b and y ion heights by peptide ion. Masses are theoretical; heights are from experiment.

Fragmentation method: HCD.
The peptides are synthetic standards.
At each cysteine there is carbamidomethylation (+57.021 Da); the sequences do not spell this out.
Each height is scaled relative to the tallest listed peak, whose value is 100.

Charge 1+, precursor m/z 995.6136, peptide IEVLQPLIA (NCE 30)
203.139/17.0 "y2"
243.134/77.0 "b2"
316.223/3.0 "y3"
342.202/100.0 "b3"
413.276/72.0 "y4"
455.286/32.0 "b4"
541.334/6.0 "y5"
583.345/18.0 "b5"
680.398/8.0 "b6"
793.482/9.0 "b7"
906.566/4.0 "b8"

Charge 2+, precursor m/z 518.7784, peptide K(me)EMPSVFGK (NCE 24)
147.113/36.0 "y1"
204.134/100.0 "y2"
272.160/15.0 "b2"
351.203/64.0 "y3"
403.201/20.0 "b3"
587.286/16.0 "b5"
634.356/37.0 "y6"
686.354/97.0 "b6"
765.396/31.0 "y7"
833.423/87.0 "b7"
890.444/50.0 "b8"
894.439/29.0 "y8"

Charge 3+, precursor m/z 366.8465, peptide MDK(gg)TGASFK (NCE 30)
147.113/49.0 "y1"
191.110/3.0 "y3 2+"
226.629/2.0 "y4 2+"
245.110/3.0 "b3 2+"
247.075/18.0 "b2"
294.181/42.0 "y2"
295.634/1.0 "b4 2+"
381.213/55.0 "y3"
426.732/6.0 "y7 2+"
452.250/29.0 "y4"
484.246/4.0 "y8 2+"
489.213/5.0 "b3"
509.272/95.0 "y5"
590.260/2.0 "b4"
610.320/100.0 "y6"

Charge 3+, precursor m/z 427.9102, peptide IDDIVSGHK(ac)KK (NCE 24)
147.113/2.0 "y1"
229.118/11.0 "b2"
344.145/9.0 "b3"
363.716/4.0 "y6 2+"
413.251/15.0 "y7 2+"
445.313/1.0 "y3"
469.793/10.0 "y8 2+"
527.306/43.0 "y9 2+"
582.372/1.0 "y4"
584.820/100.0 "y10 2+"
639.394/4.0 "y5"
726.426/13.0 "y6"
825.494/7.0 "y7"

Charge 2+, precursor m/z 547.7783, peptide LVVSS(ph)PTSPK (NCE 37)
147.113/20.0 "y1"
213.160/85.0 "b2"
244.166/57.0 "y2"
265.153/1.0 "y5 2+"
312.228/2.0 "b3"
331.198/39.0 "y3"
432.245/5.0 "y4"
441.702/3.0 "y8 2+"
529.298/100.0 "y5"
696.296/6.0 "y6"
783.328/20.0 "y7"
882.397/33.0 "y8"
981.465/7.0 "y9"

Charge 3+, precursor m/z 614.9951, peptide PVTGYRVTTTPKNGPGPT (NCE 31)
120.066/4.0 "y1"
197.128/23.0 "b2"
217.118/11.0 "y2"
274.140/2.0 "y3"
298.176/4.0 "b3"
371.193/6.0 "y4"
384.206/5.0 "y8 2+"
428.214/5.0 "y5"
437.743/1.0 "b8 2+"
488.267/1.0 "b9 2+"
538.790/2.0 "b10 2+"
542.257/2.0 "y6"
708.386/1.0 "b13 2+"
744.894/3.0 "y14 2+"
767.405/14.0 "y8"
773.405/12.0 "y15 2+"
813.934/3.0 "b16 2+"
823.928/100.0 "y16 2+"
868.452/2.0 "y9"
873.463/25.0 "y17 2+"
874.478/8.0 "b8"
969.500/1.0 "y10"
975.526/1.0 "b9"
1076.573/3.0 "b10"